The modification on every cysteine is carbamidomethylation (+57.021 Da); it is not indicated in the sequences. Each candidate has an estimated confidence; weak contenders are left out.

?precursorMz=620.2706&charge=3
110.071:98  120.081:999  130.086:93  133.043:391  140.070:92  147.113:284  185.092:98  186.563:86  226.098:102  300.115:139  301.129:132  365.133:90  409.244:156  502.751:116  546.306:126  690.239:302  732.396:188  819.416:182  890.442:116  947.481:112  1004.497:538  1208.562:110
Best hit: QTTCCGFGGASWHYVK (very strong, 99%)
Modified residues: only the fixed ones
Calculated mass: 1857.7927 Da
Intensity explained: 84%
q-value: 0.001
Residues the ladder does not order: Q1-F7, Y14-V15
Peak labels: 120.08: imm(F) | 1004.50: y9+ | 133.04: imm(C(cam)) | 690.24: b6-H2O+ | 147.11: y1+ | 732.40: y5+ | 819.42: y6+ | 409.24: y3+ | 301.13: internal HY | 546.31: y4+ | 502.75: y9++ | 890.44: y7+ | 947.48: y8+ | 110.07: imm(H) | 130.09: y1-NH3+

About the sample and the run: The proteins packaged in purified particles of medusavirus, a large DNA virus from hot spring water that infects Acanthamoeba, were identified. A single shotgun proteomics run of the purified virions was acquired. Sample conditions: organism: Medusavirus; material: purified virus particles; extract: whole virion proteins, tryptic digest; genome: AP018495. Proteins were digested with trypsin. The peptides were measured on Q Exactive Plus.